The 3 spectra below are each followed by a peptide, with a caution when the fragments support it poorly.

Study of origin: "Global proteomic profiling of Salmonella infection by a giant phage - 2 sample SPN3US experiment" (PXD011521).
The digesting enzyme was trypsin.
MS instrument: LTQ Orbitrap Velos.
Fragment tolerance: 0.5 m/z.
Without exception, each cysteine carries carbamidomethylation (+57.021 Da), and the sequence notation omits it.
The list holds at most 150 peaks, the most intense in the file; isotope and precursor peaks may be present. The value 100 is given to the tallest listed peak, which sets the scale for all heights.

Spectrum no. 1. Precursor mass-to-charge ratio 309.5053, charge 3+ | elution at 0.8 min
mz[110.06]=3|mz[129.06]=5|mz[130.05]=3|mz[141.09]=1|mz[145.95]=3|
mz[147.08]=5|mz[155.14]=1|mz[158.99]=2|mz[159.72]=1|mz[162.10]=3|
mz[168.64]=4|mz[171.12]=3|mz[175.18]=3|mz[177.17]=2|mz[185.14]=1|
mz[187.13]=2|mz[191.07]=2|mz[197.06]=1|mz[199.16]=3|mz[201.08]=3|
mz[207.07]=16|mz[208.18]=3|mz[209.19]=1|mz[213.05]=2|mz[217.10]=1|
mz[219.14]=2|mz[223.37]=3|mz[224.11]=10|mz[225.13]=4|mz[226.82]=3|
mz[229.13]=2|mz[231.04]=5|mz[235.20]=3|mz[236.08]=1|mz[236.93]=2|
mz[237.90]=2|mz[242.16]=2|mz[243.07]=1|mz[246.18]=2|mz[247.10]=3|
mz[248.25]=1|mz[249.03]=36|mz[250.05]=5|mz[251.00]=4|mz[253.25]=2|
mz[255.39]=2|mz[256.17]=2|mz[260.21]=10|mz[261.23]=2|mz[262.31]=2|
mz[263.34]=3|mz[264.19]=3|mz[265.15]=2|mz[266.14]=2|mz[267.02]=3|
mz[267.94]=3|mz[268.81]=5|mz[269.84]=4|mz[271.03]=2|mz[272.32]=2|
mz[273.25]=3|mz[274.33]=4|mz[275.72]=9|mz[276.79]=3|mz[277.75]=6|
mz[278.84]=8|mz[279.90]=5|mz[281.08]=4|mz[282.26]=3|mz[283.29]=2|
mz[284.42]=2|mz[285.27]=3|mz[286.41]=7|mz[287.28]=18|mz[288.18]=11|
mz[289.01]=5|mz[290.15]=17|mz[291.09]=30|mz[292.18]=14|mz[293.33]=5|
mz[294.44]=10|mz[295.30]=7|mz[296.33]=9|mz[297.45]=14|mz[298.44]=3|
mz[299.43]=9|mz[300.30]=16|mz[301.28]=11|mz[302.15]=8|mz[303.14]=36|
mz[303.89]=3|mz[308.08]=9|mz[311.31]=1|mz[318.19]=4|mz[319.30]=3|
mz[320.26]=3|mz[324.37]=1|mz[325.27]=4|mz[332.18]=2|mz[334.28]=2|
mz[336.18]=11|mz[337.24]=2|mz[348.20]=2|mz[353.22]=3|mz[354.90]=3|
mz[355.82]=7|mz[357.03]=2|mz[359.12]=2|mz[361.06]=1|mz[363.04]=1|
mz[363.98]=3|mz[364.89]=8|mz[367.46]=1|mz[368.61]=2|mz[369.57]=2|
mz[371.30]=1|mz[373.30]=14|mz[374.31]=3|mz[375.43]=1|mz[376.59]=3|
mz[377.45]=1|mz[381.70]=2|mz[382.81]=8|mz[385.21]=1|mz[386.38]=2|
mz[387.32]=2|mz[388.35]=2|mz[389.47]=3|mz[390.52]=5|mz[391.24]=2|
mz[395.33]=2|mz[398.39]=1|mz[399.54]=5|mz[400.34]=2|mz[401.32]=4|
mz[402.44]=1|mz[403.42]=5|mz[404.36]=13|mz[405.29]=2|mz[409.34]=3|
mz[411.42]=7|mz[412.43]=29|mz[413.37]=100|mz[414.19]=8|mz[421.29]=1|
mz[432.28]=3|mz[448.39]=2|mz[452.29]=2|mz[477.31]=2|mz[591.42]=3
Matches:
- TPHW[+31.9898]LIK - very likely, 90%
Modifications: dioxidation on W4; Theoretical neutral mass: 925.5022 Da; Bond coverage: 6 of 6
Explained peaks: 147.08 [y1], 260.21 [y2], 373.30 [y3], 591.42 [y4], 296.33 [y4^2], 413.37 [y6^2], 199.16 [b2], 336.18 [b3], 110.06 [immonium H], 374.31 [y3 iso1]

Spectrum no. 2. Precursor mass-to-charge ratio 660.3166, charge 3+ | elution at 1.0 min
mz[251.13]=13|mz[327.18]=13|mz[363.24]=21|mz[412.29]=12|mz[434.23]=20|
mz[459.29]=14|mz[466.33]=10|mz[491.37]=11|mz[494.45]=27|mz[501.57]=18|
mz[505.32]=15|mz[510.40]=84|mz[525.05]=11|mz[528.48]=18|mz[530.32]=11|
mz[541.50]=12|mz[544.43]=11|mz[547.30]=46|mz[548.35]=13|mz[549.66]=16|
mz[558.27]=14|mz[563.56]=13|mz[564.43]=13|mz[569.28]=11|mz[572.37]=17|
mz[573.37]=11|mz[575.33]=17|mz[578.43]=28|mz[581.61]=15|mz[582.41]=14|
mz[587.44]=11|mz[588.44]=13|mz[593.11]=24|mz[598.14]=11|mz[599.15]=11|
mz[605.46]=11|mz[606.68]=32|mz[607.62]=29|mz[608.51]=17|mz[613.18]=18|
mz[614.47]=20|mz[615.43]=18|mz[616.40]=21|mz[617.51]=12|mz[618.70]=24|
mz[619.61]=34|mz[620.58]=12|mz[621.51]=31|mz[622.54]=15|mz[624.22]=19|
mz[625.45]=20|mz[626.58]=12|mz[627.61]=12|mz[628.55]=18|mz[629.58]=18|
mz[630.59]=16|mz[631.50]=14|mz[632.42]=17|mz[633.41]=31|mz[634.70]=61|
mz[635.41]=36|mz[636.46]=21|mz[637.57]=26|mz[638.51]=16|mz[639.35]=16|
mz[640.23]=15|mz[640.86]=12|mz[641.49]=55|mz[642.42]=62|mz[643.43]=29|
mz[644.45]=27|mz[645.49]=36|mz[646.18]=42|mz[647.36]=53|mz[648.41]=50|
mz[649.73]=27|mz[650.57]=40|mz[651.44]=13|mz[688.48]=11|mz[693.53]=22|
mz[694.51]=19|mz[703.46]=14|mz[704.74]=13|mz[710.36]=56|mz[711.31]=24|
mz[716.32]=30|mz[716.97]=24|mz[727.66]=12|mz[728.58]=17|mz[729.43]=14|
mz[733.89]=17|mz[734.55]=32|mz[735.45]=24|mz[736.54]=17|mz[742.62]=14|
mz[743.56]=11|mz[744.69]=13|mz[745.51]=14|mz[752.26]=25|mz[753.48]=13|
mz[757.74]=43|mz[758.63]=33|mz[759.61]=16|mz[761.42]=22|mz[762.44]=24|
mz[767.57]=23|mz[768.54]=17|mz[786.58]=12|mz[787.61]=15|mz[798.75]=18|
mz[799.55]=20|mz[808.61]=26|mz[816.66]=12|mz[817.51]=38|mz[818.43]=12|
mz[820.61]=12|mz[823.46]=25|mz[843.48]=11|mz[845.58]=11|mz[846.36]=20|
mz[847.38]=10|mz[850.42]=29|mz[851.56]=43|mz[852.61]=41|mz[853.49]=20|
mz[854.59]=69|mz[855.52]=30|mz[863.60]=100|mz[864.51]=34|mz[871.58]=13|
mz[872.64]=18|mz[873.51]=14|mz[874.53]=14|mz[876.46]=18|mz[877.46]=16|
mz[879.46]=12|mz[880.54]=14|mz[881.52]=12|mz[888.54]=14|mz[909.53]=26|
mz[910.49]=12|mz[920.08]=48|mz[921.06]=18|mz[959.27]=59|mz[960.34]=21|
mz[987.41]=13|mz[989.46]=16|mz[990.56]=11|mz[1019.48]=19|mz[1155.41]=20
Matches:
- IACPECDIPVIYGNTQK via the M+1 peak - very likely, 90%
Modifications: only the fixed ones; Theoretical neutral mass: 1976.9336 Da; Bond coverage: 6 of 16
Explained peaks: 547.30 [y5], 710.36 [y6], 823.46 [y7], 1019.48 [y9], 510.40 [y9^2], 817.51 [y14^2], 846.36 [b7], 959.27 [b8], 1155.41 [b10], 578.43 [b10^2], 634.70 [b11^2], 716.32 [b12^2], 548.35 [y5 iso1], 711.31 [y6 iso1], 847.38 [b7 iso1], 960.34 [b8 iso1]

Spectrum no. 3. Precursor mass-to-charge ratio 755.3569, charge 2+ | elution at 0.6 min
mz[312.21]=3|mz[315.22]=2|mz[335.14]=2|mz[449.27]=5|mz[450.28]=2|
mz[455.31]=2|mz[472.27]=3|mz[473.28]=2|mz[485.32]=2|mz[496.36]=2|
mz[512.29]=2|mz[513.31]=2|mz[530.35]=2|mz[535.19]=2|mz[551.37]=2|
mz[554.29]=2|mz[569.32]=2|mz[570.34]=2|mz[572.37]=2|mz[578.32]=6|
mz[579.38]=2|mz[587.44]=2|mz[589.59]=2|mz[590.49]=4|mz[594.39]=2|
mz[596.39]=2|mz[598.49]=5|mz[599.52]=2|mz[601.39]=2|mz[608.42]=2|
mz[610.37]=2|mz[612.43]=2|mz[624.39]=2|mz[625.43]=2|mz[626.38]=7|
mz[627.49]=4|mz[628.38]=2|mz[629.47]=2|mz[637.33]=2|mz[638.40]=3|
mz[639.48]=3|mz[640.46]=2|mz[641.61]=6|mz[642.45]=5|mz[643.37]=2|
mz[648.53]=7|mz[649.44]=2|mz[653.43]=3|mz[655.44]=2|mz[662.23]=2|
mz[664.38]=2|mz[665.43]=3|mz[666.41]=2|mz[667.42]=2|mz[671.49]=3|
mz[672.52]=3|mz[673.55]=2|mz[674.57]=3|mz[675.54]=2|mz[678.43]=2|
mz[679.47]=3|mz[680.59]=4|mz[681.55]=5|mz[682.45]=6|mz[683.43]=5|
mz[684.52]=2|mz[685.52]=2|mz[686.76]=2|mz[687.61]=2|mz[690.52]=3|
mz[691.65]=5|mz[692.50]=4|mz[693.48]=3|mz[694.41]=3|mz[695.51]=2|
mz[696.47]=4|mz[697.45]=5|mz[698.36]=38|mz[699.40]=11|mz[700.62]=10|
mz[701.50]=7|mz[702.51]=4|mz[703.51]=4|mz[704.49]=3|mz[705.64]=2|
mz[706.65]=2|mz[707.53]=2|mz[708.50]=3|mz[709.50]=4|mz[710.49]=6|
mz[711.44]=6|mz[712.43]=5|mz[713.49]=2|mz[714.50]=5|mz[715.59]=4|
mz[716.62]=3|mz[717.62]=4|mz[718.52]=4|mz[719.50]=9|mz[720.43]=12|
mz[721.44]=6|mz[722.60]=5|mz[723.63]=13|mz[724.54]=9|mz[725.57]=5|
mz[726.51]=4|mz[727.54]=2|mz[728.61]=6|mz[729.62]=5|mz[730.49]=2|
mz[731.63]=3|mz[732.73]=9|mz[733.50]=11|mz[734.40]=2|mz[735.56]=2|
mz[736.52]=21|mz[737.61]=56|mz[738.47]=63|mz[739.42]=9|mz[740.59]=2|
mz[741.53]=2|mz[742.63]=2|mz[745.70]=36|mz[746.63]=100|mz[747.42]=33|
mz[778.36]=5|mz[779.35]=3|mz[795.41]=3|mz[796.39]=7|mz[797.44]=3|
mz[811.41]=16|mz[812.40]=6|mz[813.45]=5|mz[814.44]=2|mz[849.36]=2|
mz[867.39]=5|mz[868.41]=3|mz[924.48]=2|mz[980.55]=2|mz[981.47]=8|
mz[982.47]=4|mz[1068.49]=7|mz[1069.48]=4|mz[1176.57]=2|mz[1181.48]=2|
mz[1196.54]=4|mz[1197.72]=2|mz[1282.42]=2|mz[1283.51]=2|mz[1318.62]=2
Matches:
- QVSTNLAW[+31.9898]EHHR - likely, 75%
Explained peaks: 312.21 [y2], 449.27 [y3], 578.32 [y4], 796.39 [y5], 867.39 [y6], 980.55 [y7], 714.50 [b7], 778.36 [y5-H2O], 849.36 [y6-H2O], 512.29 [b5-H2O], 513.31 [b5-NH3], 625.43 [b6-H2O], 626.38 [b6-NH3], 697.45 [b7-NH3], 746.63 [parent-H2O^2], 450.28 [y3 iso1], 579.38 [y4 iso1], 627.49 [b6-NH3 iso1], 797.44 [y5 iso1], 868.41 [y6 iso1]